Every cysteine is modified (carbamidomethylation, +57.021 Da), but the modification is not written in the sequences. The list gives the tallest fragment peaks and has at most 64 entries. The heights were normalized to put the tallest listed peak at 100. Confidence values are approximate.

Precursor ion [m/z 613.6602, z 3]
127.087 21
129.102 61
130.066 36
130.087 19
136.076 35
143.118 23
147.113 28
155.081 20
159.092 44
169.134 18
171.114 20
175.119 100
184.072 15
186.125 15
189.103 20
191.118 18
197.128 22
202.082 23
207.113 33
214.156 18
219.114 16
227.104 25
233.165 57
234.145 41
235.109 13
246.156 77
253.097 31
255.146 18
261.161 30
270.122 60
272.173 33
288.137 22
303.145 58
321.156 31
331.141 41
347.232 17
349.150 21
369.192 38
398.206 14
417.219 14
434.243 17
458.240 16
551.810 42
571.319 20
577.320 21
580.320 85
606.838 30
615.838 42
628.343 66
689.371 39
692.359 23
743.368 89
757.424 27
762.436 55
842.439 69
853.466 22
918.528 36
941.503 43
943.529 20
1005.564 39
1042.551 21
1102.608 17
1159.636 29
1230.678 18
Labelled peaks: 129.102 -> y1-H2O+, 130.087 -> y1-NH3+, 147.113 -> y1+, 184.072 -> b3-H2O+, 202.082 -> b3+, 234.145 -> y2+, 321.156 -> a4+, 331.141 -> b4-H2O+, 347.232 -> y3+, 349.150 -> b4+, 398.206 -> internal PSGVG, 551.810 -> y11++, 571.319 -> y12-H2O++, 577.320 -> y5+, 580.320 -> y12++, 606.838 -> y13-H2O++, 615.838 -> y13++, 689.371 -> y14++, 762.436 -> y7+, 918.528 -> y9+, 1005.564 -> y10+, 1102.608 -> y11+, 1159.636 -> y12+, 1230.678 -> y13+
Interpretation: GGSFIFAGPSGVGKTELSK
Conf.: secure
PTMs: none
Formula: C83H131N21O26
Monoisotopic mass: 1837.9574 Da
Intensity explained: 37%
Species: Streptomyces peucetius
Cleavage: one end was not made by the enzyme

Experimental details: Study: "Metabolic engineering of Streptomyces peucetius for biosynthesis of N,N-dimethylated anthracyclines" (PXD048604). The sample analysed here came from Streptomyces peucetius subsp. caesius. The proteins were cleaved with trypsin. Spectra from Q Exactive HF, fragmentation method HCD.